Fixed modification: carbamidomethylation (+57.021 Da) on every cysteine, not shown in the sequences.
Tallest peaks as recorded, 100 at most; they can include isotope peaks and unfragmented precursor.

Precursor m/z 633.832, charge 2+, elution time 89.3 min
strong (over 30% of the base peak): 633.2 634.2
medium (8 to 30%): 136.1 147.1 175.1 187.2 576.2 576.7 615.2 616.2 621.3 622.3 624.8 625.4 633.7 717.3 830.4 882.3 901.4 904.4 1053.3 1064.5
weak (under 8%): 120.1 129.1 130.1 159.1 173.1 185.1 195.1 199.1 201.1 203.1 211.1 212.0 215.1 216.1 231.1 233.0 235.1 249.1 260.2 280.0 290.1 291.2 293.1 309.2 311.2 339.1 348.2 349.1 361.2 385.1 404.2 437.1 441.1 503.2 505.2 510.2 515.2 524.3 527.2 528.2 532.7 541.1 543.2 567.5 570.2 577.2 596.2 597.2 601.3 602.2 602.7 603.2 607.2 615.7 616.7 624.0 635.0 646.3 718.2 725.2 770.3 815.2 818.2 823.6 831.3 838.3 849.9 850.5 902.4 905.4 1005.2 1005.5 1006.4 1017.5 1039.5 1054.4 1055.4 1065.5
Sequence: TTYALALEAGEK, almost certain
Share of listed intensity explained: 23% | Source protein: Nesprin-2 (Syne2, Q6ZWQ0) | Order not shown by the fragments: L7-E8, A9-E11
Assignments: {"624.8": "p-18^2", "1064.5": "y10", "830.4": "y8", "136.1": "imm(Y)", "717.3": "y7", "147.1": "y1", "901.4": "y9", "175.1": "a2", "621.3": "b6", "1065.5": "y10+i", "646.3": "y6", "203.1": "b2", "718.2": "y7+i", "129.1": "y1-18", "902.4": "y9+i", "185.1": "b2-18", "603.2": "b6-18", "437.1": "b4", "831.3": "y8+i", "515.2": "y5-18", "404.2": "y4"}

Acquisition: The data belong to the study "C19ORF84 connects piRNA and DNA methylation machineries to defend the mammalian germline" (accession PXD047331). Organism(s): Mus musculus. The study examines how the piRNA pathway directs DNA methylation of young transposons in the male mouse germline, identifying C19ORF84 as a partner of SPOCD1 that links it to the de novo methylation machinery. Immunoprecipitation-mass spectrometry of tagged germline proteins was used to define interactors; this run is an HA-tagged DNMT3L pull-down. Peptides were generated by digestion with trypsin. The instrument was Orbitrap Fusion Lumos, and the fragmentation method was HCD. Low-resolution MS/MS; allow 0.5 m/z on fragment masses.